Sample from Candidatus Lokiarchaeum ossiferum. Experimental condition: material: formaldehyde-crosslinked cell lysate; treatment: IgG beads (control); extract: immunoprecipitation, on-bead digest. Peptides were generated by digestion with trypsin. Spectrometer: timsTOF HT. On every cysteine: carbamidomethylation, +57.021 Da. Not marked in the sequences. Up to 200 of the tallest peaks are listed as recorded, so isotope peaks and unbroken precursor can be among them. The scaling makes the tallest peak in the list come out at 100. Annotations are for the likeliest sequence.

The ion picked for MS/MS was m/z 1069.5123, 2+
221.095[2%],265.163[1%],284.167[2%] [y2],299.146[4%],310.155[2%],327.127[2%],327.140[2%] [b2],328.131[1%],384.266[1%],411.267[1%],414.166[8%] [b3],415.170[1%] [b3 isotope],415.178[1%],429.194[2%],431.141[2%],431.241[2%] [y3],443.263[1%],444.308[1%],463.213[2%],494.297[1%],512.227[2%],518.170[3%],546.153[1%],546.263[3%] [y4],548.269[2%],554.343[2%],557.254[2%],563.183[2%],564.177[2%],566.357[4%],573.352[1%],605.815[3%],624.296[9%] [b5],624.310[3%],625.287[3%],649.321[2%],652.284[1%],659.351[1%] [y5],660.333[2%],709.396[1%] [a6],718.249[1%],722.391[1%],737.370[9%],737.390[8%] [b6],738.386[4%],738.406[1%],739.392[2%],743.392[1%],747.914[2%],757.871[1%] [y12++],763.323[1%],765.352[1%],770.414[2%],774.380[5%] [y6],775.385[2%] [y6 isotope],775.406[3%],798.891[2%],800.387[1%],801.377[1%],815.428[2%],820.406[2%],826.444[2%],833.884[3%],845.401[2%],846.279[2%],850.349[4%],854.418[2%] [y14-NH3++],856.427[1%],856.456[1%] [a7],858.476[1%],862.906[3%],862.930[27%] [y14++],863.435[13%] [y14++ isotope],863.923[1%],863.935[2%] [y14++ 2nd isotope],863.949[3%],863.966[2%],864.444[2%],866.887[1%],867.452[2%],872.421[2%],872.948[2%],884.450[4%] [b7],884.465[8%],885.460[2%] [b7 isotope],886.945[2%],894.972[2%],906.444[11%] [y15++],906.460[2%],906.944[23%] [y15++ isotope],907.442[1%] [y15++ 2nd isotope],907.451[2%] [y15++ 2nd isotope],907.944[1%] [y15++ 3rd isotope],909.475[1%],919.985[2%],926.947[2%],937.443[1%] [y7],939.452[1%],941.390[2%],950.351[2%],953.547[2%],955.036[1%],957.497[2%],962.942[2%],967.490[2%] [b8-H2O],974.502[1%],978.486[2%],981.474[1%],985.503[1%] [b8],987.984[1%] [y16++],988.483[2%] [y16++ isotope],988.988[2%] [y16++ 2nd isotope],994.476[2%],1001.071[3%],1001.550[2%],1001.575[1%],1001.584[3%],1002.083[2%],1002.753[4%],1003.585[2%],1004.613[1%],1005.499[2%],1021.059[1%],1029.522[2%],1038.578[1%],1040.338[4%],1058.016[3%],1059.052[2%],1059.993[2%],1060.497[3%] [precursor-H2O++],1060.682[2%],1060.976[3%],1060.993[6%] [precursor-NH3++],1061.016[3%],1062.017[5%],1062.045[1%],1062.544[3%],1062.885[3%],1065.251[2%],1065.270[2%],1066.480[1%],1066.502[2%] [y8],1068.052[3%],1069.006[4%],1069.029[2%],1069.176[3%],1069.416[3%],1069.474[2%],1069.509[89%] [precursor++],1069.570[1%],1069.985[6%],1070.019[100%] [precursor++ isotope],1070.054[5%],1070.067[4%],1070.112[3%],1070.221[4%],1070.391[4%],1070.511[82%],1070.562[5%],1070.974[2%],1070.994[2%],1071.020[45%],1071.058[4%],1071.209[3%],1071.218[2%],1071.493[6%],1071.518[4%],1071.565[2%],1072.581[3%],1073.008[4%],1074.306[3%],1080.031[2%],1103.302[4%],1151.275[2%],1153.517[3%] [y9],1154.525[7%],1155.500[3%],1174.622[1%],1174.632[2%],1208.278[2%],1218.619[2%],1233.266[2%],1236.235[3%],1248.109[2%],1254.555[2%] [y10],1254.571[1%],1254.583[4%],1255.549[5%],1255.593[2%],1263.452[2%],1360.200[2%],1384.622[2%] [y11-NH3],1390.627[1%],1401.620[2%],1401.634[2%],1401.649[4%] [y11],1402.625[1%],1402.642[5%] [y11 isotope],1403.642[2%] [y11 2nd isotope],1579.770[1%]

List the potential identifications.
YYSPLLFTSEYDLDFHK [high]

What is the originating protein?
CpXC domain-containing protein (NEF87_001368, A0ABY6HNJ2), residues 135 to 151.

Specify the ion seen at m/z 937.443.
What appears at m/z 937.443 is y7, namely the last 7 residues (YDLDFHK), charge 1+.

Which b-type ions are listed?
b2, b3, b5, b6, b7 and b8.

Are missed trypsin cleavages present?
The peptide contains none.